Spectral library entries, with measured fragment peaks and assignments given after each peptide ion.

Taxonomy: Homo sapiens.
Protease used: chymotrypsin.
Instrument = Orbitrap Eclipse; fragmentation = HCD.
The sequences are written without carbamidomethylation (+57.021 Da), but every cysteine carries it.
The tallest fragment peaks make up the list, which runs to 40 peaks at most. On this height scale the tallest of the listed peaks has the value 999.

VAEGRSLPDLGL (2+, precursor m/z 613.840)
120.081 111
132.102 94 y1
143.118 161 a2
146.060 66
159.092 93
171.113 121 b2
187.144 57
188.071 999
189.123 175 y2
205.097 380
213.087 101
215.139 82
229.155 238
286.177 137
318.183 54
367.120 50
381.122 51
385.129 90
399.262 62
514.174 58
514.287 72 y5
545.162 68
685.401 122 a7
713.395 270 b7
729.369 65
755.370 81
761.235 311
826.407 52
880.309 152
890.291 60
908.301 375
925.473 710 b9
993.392 50
994.392 60
1021.385 87
1022.390 90
1038.559 165 b10
1056.568 126 y10
1095.580 150 b11
1127.605 62 y11
Certainty: 0.99

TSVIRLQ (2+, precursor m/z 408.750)
120.081 55
129.102 324
130.050 44 y1-NH3
136.075 41
143.081 98
143.118 43
147.076 75 y1
156.077 167
159.113 158 internal-SV-CO
161.092 375 a2
171.076 76 b2-H2O
185.165 68
187.108 49 internal-SV
187.144 70
189.087 197 b2
198.124 52
199.180 206
227.175 58
229.001 146
253.166 160
260.160 91 y2
270.145 76 b3-H2O
270.192 60 internal-IR
271.027 175
352.234 59
369.261 84 internal-VIR
392.203 79
399.235 122 y3-NH3
416.261 243 y3
417.256 51
456.292 51 internal-SVIR
512.319 72 y4-NH3
529.345 999 y4
611.384 45 y5-NH3
628.413 845 y5
686.348 53
697.434 53 y6-H2O
698.426 45
715.444 506 y6
783.398 47
Certainty: 0.98

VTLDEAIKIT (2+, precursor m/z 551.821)
120.065 136 y1
120.081 222
128.107 182
129.102 776
136.076 105
166.086 101
169.133 103
173.129 999 a2
181.573 118
182.081 105
183.113 196 b2-H2O
187.144 254
201.124 899 b2
215.139 228 y2-H2O
229.119 165 internal-LD
242.187 157 internal-IK
296.199 192 b3-H2O
300.194 123
316.117 279 internal-DEA
326.119 137
326.208 104
361.247 391 y3
429.201 356 internal-LDEA
515.284 126
530.250 118
542.287 152
545.369 114 y5
571.324 103
571.826 218
572.327 258
670.383 329
674.415 146 y6
775.410 107
783.469 262
789.443 371 y7
869.506 108
884.521 214 y8-H2O
902.529 343 y8
988.497 99
1003.577 173 y9
Certainty: 0.99